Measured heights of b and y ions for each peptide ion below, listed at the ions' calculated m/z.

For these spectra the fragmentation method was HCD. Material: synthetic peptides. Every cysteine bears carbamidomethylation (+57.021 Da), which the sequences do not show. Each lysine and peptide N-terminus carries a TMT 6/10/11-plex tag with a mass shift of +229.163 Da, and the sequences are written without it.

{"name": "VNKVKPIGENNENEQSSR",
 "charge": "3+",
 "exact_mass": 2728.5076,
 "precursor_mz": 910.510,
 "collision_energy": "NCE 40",
 "x": [1473.656, 628.937, 175.119, 800.539, 1263.520, 477.242, 720.327, 1077.456, 329.239, 899.608, 1278.205, 349.183, 262.151, 443.282, 734.005, 963.413, 400.773, 941.080, 827.037, 1201.145, 1376.604, 606.284, 915.961, 1005.601, 1062.623, 849.370, 884.058, 1206.498, 450.308, 762.516, 1127.144, 677.463, 737.332],
 "intensity": [100, 85, 51, 49, 47, 44, 41, 41, 39, 38, 24, 18, 17, 16, 16, 16, 15, 15, 13, 13, 13, 12, 12, 11, 11, 10, 10, 9, 8, 8, 7, 6, 5],
 "label": ["y13", "b5^2+", "y1", "b3", "y11", "y4", "y6", "y9", "b1", "b4", "b17^2+", "y3", "y2", "b2", "b7^2+", "y8", "b3^2+", "b11^2+", "b9^2+", "y17^2+", "y12", "y5", "y14^2+", "b12^2+", "b13^2+", "y7", "b10^2+", "y10", "b4^2+", "b8^2+", "b14^2+", "b6^2+", "y13^2+"]}

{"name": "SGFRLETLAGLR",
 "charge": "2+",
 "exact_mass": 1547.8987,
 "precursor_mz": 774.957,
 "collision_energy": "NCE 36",
 "x": [175.119, 1374.794, 687.901, 630.393, 631.359, 872.520, 1261.710, 919.520, 602.848, 759.436, 317.202, 677.393, 567.329, 1204.689, 345.224, 460.264, 521.292, 1133.652, 288.203, 374.224, 416.262, 529.346, 588.348, 616.859, 1020.568, 510.787],
 "intensity": [100, 58, 33, 30, 30, 23, 21, 19, 16, 14, 12, 12, 9, 9, 7, 7, 7, 7, 5, 5, 5, 5, 5, 5, 5, 2],
 "label": ["y1", "b11", "b11^2+", "y6", "b10^2+", "y8", "b10", "b6", "b9^2+", "y7", "b1", "b4", "b8^2+", "b9", "y3", "b6^2+", "b3", "b8", "y2", "b2", "y4", "y5", "y10^2+", "y11^2+", "b7", "b7^2+"]}

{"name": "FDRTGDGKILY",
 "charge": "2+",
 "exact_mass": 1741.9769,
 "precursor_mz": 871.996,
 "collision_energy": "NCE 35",
 "x": [921.463, 822.529, 668.375, 492.266, 626.367, 724.917, 781.459, 648.367, 377.239, 1095.625, 461.235, 978.484, 806.436, 683.880, 994.577, 1251.726, 182.081],
 "intensity": [100, 59, 46, 41, 40, 32, 32, 14, 12, 9, 8, 7, 6, 4, 4, 4, 3],
 "label": ["b6", "y5", "b8^2+", "b2", "y9^2+", "b9^2+", "b10^2+", "b3", "b1", "y8", "b6^2+", "b7", "b5", "y10^2+", "y7", "y9", "y1"]}

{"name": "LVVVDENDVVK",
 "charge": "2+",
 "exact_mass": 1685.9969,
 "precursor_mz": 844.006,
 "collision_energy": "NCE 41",
 "x": [343.254, 442.323, 376.276, 541.391, 475.344, 574.413, 755.486, 1113.599, 640.460, 932.525, 1047.552, 1146.620, 689.440, 803.482, 884.529, 1245.689, 1212.667, 1344.757, 998.572, 1311.736],
 "intensity": [100, 97, 65, 63, 36, 35, 32, 28, 22, 12, 11, 10, 8, 8, 8, 8, 6, 6, 3, 3],
 "label": ["b1", "b2", "y1", "b3", "y2", "y3", "b5", "b8", "b4", "y6", "y7", "y8", "y4", "y5", "b6", "y9", "b9", "y10", "b7", "b10"]}

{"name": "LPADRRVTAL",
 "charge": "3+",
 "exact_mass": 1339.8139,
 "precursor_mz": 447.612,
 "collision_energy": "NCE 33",
 "x": [358.232, 626.371, 343.254, 132.102, 499.791, 203.139, 469.790, 391.740, 415.746, 559.356, 605.367],
 "intensity": [100, 44, 29, 17, 15, 8, 3, 2, 2, 2, 2],
 "label": ["y6^2+", "b4", "b1", "y1", "y9^2+", "y2", "b6^2+", "b5^2+", "y7^2+", "y5", "b9^2+"]}

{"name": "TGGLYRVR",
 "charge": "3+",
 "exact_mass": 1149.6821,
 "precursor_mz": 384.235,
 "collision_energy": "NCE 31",
 "x": [175.119, 445.261, 558.345, 439.258, 274.187, 410.743, 488.793, 820.479, 388.239, 382.232, 593.352, 721.408, 215.648, 297.180],
 "intensity": [100, 84, 36, 33, 19, 16, 12, 10, 8, 6, 6, 4, 3, 3],
 "label": ["y1", "b3", "b4", "b6^2+", "y2", "y7^2+", "b7^2+", "y7", "b2", "y6^2+", "y4", "b5", "y3^2+", "y4^2+"]}

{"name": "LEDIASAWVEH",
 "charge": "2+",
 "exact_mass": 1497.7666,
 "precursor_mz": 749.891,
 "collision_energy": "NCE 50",
 "x": [587.324, 156.077, 700.408, 343.254, 771.445, 472.297, 858.477, 285.119, 929.514],
 "intensity": [100, 69, 23, 18, 16, 15, 10, 3, 2],
 "label": ["b3", "y1", "b4", "b1", "b5", "b2", "b6", "y2", "b7"]}

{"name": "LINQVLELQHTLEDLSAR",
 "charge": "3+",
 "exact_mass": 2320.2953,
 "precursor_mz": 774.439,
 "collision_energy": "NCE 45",
 "x": [698.440, 343.254, 446.272, 570.381, 456.338, 797.508, 175.119, 1039.635, 904.473, 910.592, 803.426, 561.299, 690.342, 1041.532, 333.188, 246.156],
 "intensity": [100, 58, 56, 54, 47, 46, 35, 19, 17, 15, 14, 12, 9, 9, 6, 5],
 "label": ["b4", "b1", "y4", "b3", "b2", "b5", "y1", "b7", "y8", "b6", "y7", "y5", "y6", "y9", "y3", "y2"]}

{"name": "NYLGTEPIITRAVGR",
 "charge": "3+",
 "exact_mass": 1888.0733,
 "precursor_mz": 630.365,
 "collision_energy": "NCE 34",
 "x": [491.811, 907.472, 175.119, 507.276, 635.367, 620.361, 344.213, 691.909, 677.382, 773.441, 778.430, 857.988, 402.246, 556.333, 744.425, 232.140, 331.209, 386.743, 606.857, 659.395, 982.616, 1117.609, 279.677, 330.201, 772.479, 779.943, 829.477],
 "intensity": [100, 29, 13, 13, 13, 12, 11, 10, 9, 9, 9, 8, 7, 3, 3, 2, 2, 2, 2, 2, 2, 2, 1, 1, 1, 1, 1],
 "label": ["y9^2+", "b6", "y1", "b2", "y12^2+", "b3", "b1", "y13^2+", "b4", "y14^2+", "b5", "b14^2+", "y4", "y10^2+", "b11^2+", "y2", "y3", "y7^2+", "y11^2+", "y6", "y9", "b8", "y5^2+", "y6^2+", "y7", "b12^2+", "b13^2+"]}

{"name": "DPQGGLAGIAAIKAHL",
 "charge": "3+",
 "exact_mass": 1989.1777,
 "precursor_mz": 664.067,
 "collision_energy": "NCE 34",
 "x": [925.494, 684.351, 826.001, 861.519, 952.614, 345.197, 269.161, 697.456, 881.577, 797.435, 476.811, 810.540, 441.292, 340.198, 868.473, 1038.578, 561.863, 823.501, 1122.720, 405.774, 1180.652, 349.232, 627.330, 1065.698, 570.308, 1193.757],
 "intensity": [100, 69, 59, 57, 49, 48, 41, 36, 35, 32, 27, 26, 22, 19, 17, 14, 13, 12, 12, 9, 9, 8, 8, 8, 7, 5],
 "label": ["b8", "b5", "b13^2+", "b14^2+", "y7", "b1", "y2", "y4", "y6", "b6", "y7^2+", "y5", "y6^2+", "y3", "b7", "b9", "y9^2+", "y15^2+", "y9", "y5^2+", "b11", "y4^2+", "b4", "y8", "b3", "y10"]}

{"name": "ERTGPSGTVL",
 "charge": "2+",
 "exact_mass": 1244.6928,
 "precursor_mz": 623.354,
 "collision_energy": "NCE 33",
 "x": [557.806, 508.272, 231.170, 1015.537, 429.238, 132.102, 359.213, 457.748, 887.495, 515.314, 573.324, 616.362, 630.346, 673.383, 385.722, 914.489, 1114.605, 731.393],
 "intensity": [100, 60, 13, 9, 7, 5, 5, 5, 4, 3, 3, 3, 3, 3, 2, 2, 2, 1],
 "label": ["b9^2+", "b8^2+", "y2", "b8", "b6^2+", "y1", "b1", "b7^2+", "y9", "b2", "y6", "b3", "y7", "b4", "b5^2+", "b7", "b9", "y8"]}

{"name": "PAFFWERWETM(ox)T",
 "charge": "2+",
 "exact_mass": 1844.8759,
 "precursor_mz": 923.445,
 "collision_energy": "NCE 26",
 "x": [863.916, 739.875, 545.328, 1007.519, 790.398, 839.372, 398.260, 368.149, 1301.562, 692.397, 267.101, 1154.494, 878.476, 582.314, 968.414],
 "intensity": [100, 73, 49, 38, 31, 31, 30, 29, 28, 25, 23, 22, 18, 15, 15],
 "label": ["b11^2+", "b9^2+", "b3", "b6", "b10^2+", "y6", "b2", "y3", "y9", "b4", "y2", "y8", "b5", "b7^2+", "y7"]}

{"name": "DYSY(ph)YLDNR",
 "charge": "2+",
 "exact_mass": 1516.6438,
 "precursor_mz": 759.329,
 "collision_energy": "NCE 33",
 "x": [289.162, 1229.496, 345.197, 175.119, 1001.385, 1114.470, 508.260, 838.322, 1173.461, 595.292, 1343.539, 404.189, 680.336, 1010.398, 517.273],
 "intensity": [100, 35, 23, 11, 10, 8, 7, 7, 7, 5, 5, 4, 3, 3, 2],
 "label": ["y2", "b7", "b1", "y1", "b5", "b6", "b2", "b4", "y8", "b3", "b8", "y3", "y5", "y7", "y4"]}